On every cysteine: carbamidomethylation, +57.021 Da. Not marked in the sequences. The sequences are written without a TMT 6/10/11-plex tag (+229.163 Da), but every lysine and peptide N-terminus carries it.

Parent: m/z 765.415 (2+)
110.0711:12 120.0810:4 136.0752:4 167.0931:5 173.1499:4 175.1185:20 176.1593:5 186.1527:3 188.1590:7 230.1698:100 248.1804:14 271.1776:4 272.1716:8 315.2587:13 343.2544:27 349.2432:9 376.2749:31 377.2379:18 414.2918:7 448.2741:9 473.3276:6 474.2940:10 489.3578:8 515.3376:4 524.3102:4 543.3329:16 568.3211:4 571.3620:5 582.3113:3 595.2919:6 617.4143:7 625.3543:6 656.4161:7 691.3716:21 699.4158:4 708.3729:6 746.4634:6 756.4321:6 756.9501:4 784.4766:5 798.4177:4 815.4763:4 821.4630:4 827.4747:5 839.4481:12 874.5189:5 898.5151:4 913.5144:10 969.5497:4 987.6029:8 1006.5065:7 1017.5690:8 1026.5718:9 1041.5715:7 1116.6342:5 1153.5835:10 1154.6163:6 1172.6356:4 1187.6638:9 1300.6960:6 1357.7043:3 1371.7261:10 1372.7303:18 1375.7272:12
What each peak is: F immonium 120.0810, y1 175.1185, intact tag 230.1698, y2-NH3 271.1776, a1 349.2432, b1 377.2379, b2 524.3102, b3 625.3543, y7 691.3716, b5 839.4481, y10 1006.5065, y11 1153.5835
Interpretation: FFTVDSSTGAIR - 0.90
Modified residues: only the fixed ones; Formula: C66[13C]4H109N16[15N]O21; Bond coverage: 5 of 11; Order not shown by the fragments: V4-D5, S6-I11
Likely interfering peptide: LAELQEQLK (2+), giving y1 376.2749, b2 414.2918, y2 489.3578, b3 543.3329, y3 617.4143, b4 656.4161, y4 746.4634, b5 784.4766, y5 874.5189, b6 913.5144, y6 987.6029, b7 1041.5715

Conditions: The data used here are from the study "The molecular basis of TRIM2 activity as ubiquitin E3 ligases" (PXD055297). Species in the dataset: Homo sapiens and Mus musculus. Conditions of this sample: method: TMT isobaric labelling, high pH reversed-phase fractionation, nanoLC-MS/MS DDA; fraction: fraction 3. The protease here was trypsin. Dissociation method: HCD.